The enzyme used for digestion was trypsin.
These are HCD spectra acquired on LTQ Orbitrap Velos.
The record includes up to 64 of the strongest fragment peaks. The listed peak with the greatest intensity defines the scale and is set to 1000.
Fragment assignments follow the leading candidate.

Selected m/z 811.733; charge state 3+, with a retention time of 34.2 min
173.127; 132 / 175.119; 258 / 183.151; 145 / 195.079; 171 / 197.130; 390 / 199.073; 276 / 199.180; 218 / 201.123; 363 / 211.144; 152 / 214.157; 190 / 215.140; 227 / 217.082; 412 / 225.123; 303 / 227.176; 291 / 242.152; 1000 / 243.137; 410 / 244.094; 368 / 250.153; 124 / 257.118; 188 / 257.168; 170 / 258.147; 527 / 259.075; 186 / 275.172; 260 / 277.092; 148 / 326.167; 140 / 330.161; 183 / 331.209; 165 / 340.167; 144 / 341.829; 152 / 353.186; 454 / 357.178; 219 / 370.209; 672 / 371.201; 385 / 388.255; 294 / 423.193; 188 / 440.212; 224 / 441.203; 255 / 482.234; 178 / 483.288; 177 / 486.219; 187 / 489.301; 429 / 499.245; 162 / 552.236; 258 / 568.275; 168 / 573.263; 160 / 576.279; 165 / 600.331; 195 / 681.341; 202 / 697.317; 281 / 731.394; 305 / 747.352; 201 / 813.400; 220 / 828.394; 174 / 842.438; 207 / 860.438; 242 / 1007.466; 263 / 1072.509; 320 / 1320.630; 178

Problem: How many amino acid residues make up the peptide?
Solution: 20 residues in total.

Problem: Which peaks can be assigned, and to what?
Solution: 275.172 = y2 +QK | 388.255 = y3 +L | 489.301 = y4 +T | 731.394 = y6 +NQ | 860.438 = y7 +E | 1007.466 = y8 +M(ox) | 242.152 = b2 +IQ | 370.209 = b3 +Q | 483.288 = b4 +L | 828.394 = b7 +ESE | 258.147 = y2-NH3 | 600.331 = y5-NH3 | 842.438 = y7-H2O | 225.123 = b2-NH3 | 353.186 = b3-NH3 | 681.341 = b6-H2O | 214.157 = a2 | 330.161 = int(LES) | 357.178 = int(LQD) | 486.219 = int(ELQD) | 499.245 = int(QQLE)

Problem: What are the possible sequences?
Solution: IQQLESELQDLEM(ox)ENQTLQK - almost certain

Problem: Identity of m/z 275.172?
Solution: You are looking at y2 at m/z 275.172, which corresponds to the last 2 residues (QK), charge 1+.

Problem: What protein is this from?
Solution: Girdin (Ccdc88a, Q5SNZ0), residues 779 to 798.

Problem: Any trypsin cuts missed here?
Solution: None.